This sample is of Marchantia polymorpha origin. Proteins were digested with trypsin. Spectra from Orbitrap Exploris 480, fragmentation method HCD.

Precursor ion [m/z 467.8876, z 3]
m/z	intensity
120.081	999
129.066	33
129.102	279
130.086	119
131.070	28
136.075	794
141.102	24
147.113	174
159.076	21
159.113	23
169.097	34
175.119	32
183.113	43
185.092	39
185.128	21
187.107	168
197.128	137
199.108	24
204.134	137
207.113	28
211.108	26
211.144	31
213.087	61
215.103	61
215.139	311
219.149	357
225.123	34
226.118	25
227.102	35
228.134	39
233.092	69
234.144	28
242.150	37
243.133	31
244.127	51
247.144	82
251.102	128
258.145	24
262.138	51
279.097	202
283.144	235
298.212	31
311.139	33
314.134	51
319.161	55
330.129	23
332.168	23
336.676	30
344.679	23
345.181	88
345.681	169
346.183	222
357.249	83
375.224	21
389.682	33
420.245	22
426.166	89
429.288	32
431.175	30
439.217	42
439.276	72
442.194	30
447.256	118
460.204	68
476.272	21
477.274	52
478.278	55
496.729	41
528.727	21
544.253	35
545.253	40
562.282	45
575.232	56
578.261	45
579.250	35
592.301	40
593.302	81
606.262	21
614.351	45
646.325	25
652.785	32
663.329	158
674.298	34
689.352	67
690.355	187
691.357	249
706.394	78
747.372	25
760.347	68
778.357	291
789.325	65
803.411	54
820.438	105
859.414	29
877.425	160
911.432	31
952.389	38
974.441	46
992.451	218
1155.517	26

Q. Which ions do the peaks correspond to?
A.
y1 +K 147.11
y2 +G 204.13
y3 +D 319.16
y4 +K 447.26
y5 +D 562.28
y6 +T 663.33
y6^2+ 332.17
y7 +D 778.36
y7^2+ 389.68
y8 +V 877.43
y8^2+ 439.22
y9 +D 992.45
y9^2+ 496.73
y10 +Y 1155.52
y10^2+ 578.26
b2 +VF 247.14
y1-H2O 129.10
y1-NH3 130.09
y2-NH3 187.11
y5-NH3 545.25
y7-H2O 760.35
y8-H2O 859.41
y9-H2O 974.44
a2 219.15
internal DV 215.10
internal DK 244.13
internal YD-CO 251.10
internal YD 279.10
internal FY-CO 283.14
internal FY 311.14
internal DVD 330.13
internal FYD 426.17
internal DVDT 431.18
internal DTDK 460.20
immonium F 120.08
immonium Y 136.08

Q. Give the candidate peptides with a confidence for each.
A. VFYDVDTDKDGK, near certain

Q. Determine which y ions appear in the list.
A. y1, y2, y3, y4, y5, y6, y7, y8, y9 and y10.

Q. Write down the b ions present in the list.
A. b2.

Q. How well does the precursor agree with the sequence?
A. Theoretical m/z = 467.8893, thus error = -3.6 ppm.

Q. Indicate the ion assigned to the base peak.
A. That peak, m/z 120.081, is immonium F: the immonium ion of phenylalanine.